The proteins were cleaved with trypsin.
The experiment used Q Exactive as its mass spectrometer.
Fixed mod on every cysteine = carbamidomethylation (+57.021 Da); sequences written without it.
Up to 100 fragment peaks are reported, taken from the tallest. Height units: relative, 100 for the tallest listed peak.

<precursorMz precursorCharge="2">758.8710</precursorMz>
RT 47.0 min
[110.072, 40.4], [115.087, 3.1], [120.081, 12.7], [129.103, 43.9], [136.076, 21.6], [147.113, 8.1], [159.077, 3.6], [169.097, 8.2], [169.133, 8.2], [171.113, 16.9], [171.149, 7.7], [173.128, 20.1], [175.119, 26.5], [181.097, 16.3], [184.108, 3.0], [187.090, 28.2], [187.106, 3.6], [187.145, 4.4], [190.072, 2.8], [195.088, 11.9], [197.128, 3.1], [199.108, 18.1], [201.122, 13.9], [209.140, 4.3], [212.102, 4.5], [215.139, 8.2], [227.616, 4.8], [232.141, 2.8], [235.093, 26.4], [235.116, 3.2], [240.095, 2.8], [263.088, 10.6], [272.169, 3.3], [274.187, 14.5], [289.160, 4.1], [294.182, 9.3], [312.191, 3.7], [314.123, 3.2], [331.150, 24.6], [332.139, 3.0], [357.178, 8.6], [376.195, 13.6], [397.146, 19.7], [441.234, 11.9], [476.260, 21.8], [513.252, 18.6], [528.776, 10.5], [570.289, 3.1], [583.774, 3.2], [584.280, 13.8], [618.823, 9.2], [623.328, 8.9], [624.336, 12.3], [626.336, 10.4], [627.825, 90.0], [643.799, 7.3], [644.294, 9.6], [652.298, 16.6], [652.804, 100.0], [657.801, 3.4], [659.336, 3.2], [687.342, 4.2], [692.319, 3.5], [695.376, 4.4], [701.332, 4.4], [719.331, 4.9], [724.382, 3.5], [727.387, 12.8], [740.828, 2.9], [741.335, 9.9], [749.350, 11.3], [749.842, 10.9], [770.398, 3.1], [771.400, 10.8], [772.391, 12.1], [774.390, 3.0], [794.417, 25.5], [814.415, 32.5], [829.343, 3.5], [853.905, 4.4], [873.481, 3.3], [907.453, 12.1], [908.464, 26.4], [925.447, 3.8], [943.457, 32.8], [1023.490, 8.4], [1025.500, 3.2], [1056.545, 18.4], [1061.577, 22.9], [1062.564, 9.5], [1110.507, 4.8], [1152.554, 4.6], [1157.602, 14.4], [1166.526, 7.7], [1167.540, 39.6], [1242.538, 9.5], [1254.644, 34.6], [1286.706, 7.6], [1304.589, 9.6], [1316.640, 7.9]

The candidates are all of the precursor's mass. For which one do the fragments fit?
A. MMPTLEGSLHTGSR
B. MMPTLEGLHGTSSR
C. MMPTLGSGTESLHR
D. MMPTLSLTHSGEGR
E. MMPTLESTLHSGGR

It's E: MMPTLESTLHSGGR.

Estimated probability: 90%
Annotated peaks:
* 175.119 = y1
* 232.141 = y2
* 289.160 = y3
* 376.195 = y4
* 513.252 = y5
* 626.336 = y6
* 727.387 = y7
* 814.415 = y8
* 943.457 = y9
* 1056.545 = y10
* 528.776 = y10++
* 1157.602 = y11
* 1254.644 = y12
* 627.825 = y12++
* 263.088 = b2
* 925.447 = y9-H2O
* 570.289 = y11-H2O++
* 618.823 = y12-H2O++
* 235.093 = a2
* 294.182 = int(PTL-H2O)
* 312.191 = int(PTL)
* 441.234 = int(PTLE)
* 110.072 = Imm-H
Probably mixed in: NPHGSDHFFPFGR/2 at m/z 757.85, with b2 212.102, y4 476.260, y5 623.328, y6 770.398, y7 907.453